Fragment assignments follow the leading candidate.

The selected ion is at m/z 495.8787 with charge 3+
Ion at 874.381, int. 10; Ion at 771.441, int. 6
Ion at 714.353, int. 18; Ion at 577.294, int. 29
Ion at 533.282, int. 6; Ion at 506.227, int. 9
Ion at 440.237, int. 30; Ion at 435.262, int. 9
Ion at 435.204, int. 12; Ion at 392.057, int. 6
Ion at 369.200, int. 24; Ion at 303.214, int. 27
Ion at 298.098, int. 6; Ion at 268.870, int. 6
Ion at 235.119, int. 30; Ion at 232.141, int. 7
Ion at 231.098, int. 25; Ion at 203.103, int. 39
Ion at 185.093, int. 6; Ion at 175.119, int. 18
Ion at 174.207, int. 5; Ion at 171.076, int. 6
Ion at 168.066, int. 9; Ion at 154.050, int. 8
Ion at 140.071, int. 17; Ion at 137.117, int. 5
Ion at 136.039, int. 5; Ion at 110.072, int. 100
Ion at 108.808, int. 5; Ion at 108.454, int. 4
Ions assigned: 175.119: y1; 232.141: y2; 369.200: y3; 440.237: y4; 577.294: y5; 714.353: y6; 874.381: y7; 506.227: y8^2; 231.098: b2; 203.103: a2; 235.119: internal-PH; 298.098: internal-HC(cam); 110.072: imm. H
Interpretation: TEM(ox)PHC(cam)HHAHGR
Confidence: 0.99
Mods: oxidation on M3 and carbamidomethylation on C6; Matched intensity: 71%; Cleavages seen: 9 of 11; Source protein: Tectonin beta-propeller repeat-containing protein 2 (TECPR2, O15040); Neutral mass: 1484.614 Da; Order not fixed by the main ion series: T1-E2, M3-P4

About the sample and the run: In terms of species, the sample is from Homo sapiens. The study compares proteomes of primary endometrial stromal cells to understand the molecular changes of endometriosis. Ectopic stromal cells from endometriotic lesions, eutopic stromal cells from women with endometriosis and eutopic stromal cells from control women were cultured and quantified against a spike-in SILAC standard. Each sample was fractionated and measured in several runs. The sample was digested using trypsin. Ions fragmented via HCD.